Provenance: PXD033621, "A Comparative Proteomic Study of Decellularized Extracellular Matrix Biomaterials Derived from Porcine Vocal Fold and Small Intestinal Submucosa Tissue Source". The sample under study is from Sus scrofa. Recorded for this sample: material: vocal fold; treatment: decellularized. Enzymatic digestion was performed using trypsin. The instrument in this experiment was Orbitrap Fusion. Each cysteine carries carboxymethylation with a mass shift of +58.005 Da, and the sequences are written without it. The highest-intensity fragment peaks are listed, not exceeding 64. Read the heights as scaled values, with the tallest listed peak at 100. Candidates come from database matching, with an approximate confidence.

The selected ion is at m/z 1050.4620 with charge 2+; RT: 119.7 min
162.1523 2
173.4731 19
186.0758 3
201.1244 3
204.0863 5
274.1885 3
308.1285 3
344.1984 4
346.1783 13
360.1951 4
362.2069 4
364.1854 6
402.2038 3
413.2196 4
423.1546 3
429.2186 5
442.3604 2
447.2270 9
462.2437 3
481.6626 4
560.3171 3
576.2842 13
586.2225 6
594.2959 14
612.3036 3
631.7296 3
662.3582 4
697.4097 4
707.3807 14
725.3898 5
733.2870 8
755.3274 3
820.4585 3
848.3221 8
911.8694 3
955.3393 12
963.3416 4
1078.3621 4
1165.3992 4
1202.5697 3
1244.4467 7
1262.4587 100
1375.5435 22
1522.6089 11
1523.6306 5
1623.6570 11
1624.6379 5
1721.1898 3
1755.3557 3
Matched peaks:
308.1285,y2 +CK
423.1546,y3 +D
586.2225,y4 +Y
733.2870,y5 +F
848.3221,y6 +D
963.3416,y7 +D
1078.3621,y8 +D
1165.3992,y9 +S
1262.4587,y10 +P
631.7296,y10(2+)
1375.5435,y11 +L
1522.6089,y12 +F
1623.6570,y13 +T
201.1244,b2 +IS
364.1854,b3 +Y
725.3898,b6 +LTF
1244.4467,y10-18
346.1783,b3-18
560.3171,b5-18
707.3807,b6-18
820.4585,b7-18
344.1984,int(LTF-18)
362.2069,int(LTF)
Leading candidate: ISYLTFLPSDDDFYDCK (99%)
Modified residues: only the fixed ones
Chemical formula: C96H134N18O33S
Calculated monoisotopic mass: 2098.9081 Da
Error: +0.6 ppm
Backbone bonds with an ion: 14 of 16
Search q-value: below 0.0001
Precursor neutral mass: 2098.909 Da